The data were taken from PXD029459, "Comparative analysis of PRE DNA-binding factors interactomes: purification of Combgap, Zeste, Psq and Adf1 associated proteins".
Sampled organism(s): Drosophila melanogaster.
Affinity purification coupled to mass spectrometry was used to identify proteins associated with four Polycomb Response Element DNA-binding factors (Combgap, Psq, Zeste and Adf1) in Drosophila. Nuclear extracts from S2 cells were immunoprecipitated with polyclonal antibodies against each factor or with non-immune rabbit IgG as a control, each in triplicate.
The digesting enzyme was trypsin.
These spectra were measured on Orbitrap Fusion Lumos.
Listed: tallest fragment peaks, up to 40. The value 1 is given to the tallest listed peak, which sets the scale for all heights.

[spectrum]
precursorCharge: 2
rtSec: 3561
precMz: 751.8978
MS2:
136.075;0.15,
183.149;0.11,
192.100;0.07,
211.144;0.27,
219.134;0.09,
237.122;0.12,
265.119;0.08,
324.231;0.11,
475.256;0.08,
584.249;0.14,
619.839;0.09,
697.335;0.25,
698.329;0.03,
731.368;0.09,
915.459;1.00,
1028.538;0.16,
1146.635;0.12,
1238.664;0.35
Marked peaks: 219.13: y2 +TV; 915.46: y8; 1028.54: y9 +L; 619.84: y11^2 +PL; 265.12: b2 +YT; 475.26: b4 +PL; 237.12: a2; 183.15: int. PL-28; 211.14: int. PL; 324.23: int. PLL; 584.25: int. PGEHY; 697.34: int. PGEHYI; 136.08: Imm-Y
Sequences that fit:
#1 YTPLLPGEHYITV, 90%
Theoretical neutral mass: 1501.7817 Da
Precursor error: -0.4 ppm
Neutral mass: 1501.781 Da
Stretches of unproven order: Y1-T2, P3-L4, P6-I11, T12-V13